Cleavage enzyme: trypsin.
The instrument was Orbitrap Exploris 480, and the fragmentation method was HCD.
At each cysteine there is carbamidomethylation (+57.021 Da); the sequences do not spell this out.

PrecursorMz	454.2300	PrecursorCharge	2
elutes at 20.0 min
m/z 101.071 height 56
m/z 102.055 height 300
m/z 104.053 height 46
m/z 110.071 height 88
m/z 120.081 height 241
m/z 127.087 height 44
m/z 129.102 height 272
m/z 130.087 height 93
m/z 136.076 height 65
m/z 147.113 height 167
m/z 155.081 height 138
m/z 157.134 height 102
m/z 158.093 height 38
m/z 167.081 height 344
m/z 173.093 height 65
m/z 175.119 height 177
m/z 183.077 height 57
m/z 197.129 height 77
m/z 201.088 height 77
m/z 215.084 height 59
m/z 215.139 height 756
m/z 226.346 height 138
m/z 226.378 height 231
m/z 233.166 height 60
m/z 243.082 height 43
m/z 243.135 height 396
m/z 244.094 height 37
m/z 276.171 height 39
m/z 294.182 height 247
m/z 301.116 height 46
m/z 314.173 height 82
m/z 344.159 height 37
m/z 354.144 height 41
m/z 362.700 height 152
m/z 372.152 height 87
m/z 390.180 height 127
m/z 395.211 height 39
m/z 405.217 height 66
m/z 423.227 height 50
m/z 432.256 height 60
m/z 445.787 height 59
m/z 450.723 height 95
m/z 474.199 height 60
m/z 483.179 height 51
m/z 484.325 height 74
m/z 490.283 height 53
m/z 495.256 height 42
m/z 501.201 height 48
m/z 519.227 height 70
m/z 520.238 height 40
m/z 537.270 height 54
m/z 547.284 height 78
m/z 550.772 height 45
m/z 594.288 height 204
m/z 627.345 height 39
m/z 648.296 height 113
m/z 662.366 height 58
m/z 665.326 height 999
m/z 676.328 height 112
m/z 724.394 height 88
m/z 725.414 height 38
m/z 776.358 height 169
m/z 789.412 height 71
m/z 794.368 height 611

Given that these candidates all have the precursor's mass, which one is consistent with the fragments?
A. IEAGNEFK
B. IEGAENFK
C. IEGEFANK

Answer: A
Matched b and y ions per candidate: 9 for A, 6 for B and 4 for C.

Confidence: near certain
Assignments:
* 147.11 = y1
* 294.18 = y2
* 423.23 = y3
* 537.27 = y4
* 594.29 = y5
* 665.33 = y6
* 794.37 = y7
* 243.14 = b2
* 314.17 = b3
* 129.10 = y1-H2O
* 130.09 = y1-NH3
* 276.17 = y2-H2O
* 405.22 = y3-H2O
* 520.24 = y4-NH3
* 648.30 = y6-NH3
* 776.36 = y7-H2O
* 215.14 = a2
* 173.09 = internal-EA-CO
* 183.08 = internal-EA-H2O
* 201.09 = internal-EA
* 244.09 = internal-NE
* 301.12 = internal-GNE
* 372.15 = internal-EAGN
* 102.06 = imm(E)
* 120.08 = imm(F)